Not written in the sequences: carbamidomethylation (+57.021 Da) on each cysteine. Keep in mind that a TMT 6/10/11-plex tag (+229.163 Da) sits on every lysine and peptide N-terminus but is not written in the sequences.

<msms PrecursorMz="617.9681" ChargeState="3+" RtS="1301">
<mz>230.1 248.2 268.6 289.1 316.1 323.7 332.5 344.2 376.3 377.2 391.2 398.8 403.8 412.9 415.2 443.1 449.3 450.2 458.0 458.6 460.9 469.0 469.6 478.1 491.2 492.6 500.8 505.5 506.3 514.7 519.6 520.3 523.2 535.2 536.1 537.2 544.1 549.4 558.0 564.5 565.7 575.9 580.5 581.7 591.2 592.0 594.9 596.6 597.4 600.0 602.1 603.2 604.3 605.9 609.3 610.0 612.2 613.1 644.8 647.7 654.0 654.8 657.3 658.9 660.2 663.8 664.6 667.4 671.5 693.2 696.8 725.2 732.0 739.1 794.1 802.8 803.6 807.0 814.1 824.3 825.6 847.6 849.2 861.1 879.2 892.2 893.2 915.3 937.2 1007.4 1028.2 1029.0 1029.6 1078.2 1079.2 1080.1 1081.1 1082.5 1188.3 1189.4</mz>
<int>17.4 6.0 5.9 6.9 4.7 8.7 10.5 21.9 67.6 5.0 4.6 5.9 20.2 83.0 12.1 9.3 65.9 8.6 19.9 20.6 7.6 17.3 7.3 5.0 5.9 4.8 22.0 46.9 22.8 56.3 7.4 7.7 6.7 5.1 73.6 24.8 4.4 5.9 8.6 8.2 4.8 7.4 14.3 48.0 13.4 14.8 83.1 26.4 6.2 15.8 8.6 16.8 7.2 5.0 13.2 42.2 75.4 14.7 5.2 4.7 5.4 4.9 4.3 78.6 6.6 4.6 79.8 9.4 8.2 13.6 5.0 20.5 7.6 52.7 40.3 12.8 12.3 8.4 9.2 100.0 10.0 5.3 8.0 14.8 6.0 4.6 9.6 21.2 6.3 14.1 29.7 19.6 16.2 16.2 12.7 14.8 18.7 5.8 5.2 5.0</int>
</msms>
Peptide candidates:
* HGTECTLCQCK [confident, 99%]
Intensity explained: 50%; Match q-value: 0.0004; Observed mass: 1850.882 Da; Residues whose order the peaks leave open: H1-E4
Identified fragments: 376.3 = y1+ | 536.1 = y2+ | 268.6 = y2++ | 824.3 = y4+ | 412.9 = y4++ | 600.0 = y7++ | 814.1 = b5+ | 915.3 = b6+ | 458.6 = b6++ | 1028.2 = b7+ | 514.7 = b7++ | 1188.3 = b8+ | 594.9 = b8++ | 658.9 = b9++ | 739.1 = b10++ | 449.3 = b6-H2O++ | 664.6 = y8++ or y3+ | 612.2 = p-H2O+++ | 377.2 = y1+ 13C | 537.2 = y2+ 13C

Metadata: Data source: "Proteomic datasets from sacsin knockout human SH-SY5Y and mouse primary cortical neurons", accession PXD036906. Biological source: Mus musculus. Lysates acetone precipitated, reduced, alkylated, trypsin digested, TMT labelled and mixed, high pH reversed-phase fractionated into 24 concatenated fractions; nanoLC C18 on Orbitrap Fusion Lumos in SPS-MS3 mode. The digest was prepared with trypsin. Fragmentation | CID. Fragment tolerance: 0.5 m/z.